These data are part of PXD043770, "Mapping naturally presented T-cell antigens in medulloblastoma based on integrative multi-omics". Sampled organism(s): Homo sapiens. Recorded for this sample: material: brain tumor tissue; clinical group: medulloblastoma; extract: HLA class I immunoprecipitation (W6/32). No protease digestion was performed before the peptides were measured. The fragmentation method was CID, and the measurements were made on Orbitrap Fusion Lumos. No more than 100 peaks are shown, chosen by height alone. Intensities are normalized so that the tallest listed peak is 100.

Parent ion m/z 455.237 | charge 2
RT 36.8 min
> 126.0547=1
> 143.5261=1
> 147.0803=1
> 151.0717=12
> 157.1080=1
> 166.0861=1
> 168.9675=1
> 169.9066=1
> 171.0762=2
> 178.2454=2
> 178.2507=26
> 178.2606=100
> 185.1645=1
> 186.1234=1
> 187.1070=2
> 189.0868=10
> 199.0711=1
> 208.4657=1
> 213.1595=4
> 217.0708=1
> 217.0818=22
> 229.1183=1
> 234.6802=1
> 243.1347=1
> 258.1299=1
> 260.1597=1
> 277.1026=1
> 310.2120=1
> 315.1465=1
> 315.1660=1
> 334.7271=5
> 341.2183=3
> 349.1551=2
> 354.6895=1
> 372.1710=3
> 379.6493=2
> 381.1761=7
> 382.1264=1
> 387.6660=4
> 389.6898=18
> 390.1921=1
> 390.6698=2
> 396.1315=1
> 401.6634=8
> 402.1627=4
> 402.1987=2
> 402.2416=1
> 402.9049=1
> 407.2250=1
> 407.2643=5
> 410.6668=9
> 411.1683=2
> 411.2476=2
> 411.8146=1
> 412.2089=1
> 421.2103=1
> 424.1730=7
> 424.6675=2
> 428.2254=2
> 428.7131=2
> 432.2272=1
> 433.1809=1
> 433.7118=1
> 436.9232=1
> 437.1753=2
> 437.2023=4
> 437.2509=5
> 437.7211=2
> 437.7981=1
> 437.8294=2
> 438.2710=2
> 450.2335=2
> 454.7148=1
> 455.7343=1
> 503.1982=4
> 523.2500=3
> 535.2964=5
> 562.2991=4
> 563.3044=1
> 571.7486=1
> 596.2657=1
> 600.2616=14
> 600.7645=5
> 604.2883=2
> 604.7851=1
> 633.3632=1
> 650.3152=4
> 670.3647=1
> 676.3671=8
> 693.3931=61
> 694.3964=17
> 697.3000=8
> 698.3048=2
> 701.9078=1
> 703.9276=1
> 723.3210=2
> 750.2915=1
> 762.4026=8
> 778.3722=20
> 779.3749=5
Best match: SEGKTFQL
Assignment confidence: 0.95
Modifications: none
Explained intensity: 35%
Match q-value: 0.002
From protein: Mitogen-activated protein kinase kinase kinase kinase 5 (MAP4K5, Q9Y4K4)
Location: 568-575
Organism: Homo sapiens
Order taken from the database: S1-E2, G3-K4
Ions assigned: 189.0868 = a2, 199.0711 = b2-18, 217.0818 = b2, 243.1347 = y2-17, 260.1597 = y2, 315.1660 = internal EGK, 381.1761 = b7-17^2, 389.6898 = b7^2, 390.1921 = b7^2 isotope, 402.1987 = b4, 407.2250 = y3, 650.3152 = b6, 676.3671 = y6-17, 693.3931 = y6, 694.3964 = y6 isotope, 778.3722 = b7, 779.3749 = b7 isotope